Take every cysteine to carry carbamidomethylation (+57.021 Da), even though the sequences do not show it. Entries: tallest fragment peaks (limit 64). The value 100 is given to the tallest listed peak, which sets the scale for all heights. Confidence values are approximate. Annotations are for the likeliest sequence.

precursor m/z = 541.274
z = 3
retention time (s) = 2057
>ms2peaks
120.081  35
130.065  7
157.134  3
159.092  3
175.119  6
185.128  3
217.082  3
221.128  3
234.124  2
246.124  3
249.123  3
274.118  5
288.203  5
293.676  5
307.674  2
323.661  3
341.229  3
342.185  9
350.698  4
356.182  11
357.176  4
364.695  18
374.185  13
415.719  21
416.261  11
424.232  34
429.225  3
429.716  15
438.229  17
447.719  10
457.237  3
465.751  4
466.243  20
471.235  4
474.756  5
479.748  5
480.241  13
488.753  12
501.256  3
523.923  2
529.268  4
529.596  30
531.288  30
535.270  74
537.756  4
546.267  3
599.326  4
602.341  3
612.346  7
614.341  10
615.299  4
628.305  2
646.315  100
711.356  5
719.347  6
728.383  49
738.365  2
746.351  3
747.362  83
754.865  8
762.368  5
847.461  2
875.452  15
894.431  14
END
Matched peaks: 175.119 y1 +R; 288.203 y2 +I; 416.261 y3 +Q; 531.288 y4 +D; 646.315 y5 +D; 323.661 y5++; 747.362 y6 +T; 374.185 y6++; 894.431 y7 +F; 447.719 y7++; 719.347 y11++; 754.865 y12++ +A; 185.128 b2 +LA; 341.229 b3 +R; 614.341 b5 +SW; 307.674 b5++; 728.383 b6 +N; 364.695 b6++; 875.452 b7 +F; 438.229 b7++; 488.753 b8++ +T; 546.267 b9++ +D; 628.305 y5-H2O; 746.351 y12-NH3++; 711.356 b6-NH3; 356.182 b6-NH3++; 429.225 b7-H2O++; 429.716 b7-NH3++; 479.748 b8-H2O++; 480.241 b8-NH3++; 537.756 b9-NH3++; 157.134 a2; 847.461 a7; 535.270 precursor-H2O+++; 217.082 int(TD); 221.128 int(FT-CO); 246.124 int(SW-CO); 249.123 int(FT); 274.118 int(SW); 357.176 int(DQI); 501.256 int(ARSW); 120.081 imm(F); 159.092 imm(W)
Match: LARSWNFTDDQIR
Assignment confidence: very strong
Mods: none; Bonds covered: 11 of 12; Measured neutral mass: 1620.800 Da; Order not fixed by the main ion series: S4-W5

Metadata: Sample details: run type: standard. For these spectra the fragmentation method was HCD. The peptides are synthetic standards.